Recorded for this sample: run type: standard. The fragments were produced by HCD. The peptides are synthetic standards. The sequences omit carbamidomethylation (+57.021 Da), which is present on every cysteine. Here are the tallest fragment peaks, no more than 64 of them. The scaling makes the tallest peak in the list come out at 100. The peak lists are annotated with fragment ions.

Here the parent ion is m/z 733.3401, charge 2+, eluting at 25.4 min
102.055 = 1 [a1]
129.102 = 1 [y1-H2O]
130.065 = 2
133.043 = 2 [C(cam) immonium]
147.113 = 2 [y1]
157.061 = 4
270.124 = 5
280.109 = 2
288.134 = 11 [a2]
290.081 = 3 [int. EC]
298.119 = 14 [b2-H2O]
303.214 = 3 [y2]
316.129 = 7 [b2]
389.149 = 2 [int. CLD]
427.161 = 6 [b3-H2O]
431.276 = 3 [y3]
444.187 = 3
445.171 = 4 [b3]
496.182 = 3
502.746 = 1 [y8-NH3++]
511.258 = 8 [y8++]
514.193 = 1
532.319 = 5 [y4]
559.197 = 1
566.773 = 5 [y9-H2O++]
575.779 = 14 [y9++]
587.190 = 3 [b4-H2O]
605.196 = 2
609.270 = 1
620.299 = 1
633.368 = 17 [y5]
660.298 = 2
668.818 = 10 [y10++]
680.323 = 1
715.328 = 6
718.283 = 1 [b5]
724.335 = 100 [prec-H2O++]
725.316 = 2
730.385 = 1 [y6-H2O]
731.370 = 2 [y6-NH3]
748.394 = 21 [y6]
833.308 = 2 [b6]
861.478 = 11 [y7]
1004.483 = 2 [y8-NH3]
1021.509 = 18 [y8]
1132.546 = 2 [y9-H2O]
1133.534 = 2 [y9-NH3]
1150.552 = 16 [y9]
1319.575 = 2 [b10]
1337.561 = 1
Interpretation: EWECLDTTQRK
ID confidence: very high, 99%
Molecular formula: C61H96N18O22S
Share of listed intensity explained: 89%
Cleavages seen: 10 of 10
Residues whose order the peaks leave open: none